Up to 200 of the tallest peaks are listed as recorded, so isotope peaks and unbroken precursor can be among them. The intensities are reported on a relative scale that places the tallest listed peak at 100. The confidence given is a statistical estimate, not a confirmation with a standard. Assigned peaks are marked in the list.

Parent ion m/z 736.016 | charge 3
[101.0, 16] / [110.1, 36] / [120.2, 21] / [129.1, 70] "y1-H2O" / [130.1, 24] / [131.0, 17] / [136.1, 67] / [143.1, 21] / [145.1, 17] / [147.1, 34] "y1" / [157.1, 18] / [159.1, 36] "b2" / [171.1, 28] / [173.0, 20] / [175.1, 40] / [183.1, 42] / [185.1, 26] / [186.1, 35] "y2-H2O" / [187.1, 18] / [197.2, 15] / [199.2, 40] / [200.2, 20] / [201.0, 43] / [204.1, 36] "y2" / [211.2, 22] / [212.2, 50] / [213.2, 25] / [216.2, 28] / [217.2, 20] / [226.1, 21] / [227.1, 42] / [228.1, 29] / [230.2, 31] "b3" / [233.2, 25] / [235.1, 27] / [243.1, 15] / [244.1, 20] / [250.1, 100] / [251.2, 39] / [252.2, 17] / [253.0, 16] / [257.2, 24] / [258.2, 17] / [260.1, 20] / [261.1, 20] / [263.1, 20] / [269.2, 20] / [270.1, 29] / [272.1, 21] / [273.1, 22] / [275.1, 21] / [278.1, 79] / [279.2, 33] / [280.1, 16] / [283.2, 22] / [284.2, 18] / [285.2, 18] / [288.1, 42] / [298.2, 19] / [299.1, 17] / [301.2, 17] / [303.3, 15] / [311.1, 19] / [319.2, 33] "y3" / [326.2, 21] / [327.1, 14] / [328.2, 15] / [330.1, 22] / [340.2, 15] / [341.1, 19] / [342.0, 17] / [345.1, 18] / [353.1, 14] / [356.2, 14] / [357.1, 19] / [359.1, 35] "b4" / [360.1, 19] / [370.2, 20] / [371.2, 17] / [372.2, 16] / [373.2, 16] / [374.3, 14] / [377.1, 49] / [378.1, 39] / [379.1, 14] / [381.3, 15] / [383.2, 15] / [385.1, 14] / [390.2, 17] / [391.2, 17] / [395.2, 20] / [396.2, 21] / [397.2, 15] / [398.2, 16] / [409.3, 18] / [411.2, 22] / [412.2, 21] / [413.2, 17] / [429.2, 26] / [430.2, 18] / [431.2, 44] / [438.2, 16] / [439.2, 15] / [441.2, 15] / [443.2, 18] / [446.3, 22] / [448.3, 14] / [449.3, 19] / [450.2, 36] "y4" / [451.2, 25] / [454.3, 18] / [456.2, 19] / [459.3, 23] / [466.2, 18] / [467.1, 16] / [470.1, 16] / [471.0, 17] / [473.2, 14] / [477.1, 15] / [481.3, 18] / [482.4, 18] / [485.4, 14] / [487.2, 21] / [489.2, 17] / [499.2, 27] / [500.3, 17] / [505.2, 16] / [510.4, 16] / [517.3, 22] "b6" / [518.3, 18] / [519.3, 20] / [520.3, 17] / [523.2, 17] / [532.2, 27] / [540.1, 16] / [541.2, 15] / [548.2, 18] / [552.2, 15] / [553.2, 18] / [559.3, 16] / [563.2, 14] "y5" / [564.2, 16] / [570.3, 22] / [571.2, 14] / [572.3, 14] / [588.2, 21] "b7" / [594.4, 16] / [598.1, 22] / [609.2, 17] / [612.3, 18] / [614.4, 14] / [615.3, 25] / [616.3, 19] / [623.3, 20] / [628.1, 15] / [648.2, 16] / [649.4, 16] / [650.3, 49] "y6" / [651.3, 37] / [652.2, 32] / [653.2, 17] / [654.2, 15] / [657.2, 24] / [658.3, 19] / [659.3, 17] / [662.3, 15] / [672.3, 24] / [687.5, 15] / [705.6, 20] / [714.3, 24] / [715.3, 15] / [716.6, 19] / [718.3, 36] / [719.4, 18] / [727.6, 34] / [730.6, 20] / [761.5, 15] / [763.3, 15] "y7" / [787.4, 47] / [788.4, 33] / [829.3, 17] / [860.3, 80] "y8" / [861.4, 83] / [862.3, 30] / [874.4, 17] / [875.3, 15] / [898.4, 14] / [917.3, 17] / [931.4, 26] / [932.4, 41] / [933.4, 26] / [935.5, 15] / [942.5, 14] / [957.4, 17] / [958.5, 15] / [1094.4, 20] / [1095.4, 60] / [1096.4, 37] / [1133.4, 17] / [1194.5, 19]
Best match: ASAESAAAESQASGQPISLMDGK
Confidence in the match: 99%
Molecular formula: C89H148N26O37S
Monoisotopic mass: 2205.0219 Da
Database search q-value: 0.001
Measured neutral mass: 2205.026 Da

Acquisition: The analysed material came from Salmonella phage SPN3US. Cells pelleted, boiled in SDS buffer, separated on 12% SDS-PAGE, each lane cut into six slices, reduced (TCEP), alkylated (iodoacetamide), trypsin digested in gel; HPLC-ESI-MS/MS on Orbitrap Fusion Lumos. Conditions of this sample: material: cells; medium: M9CA medium with glucose. The digesting enzyme was trypsin. The mass spectrometer used for acquisition was Orbitrap Fusion Lumos. The fragment scans are low resolution (about ±0.5 m/z).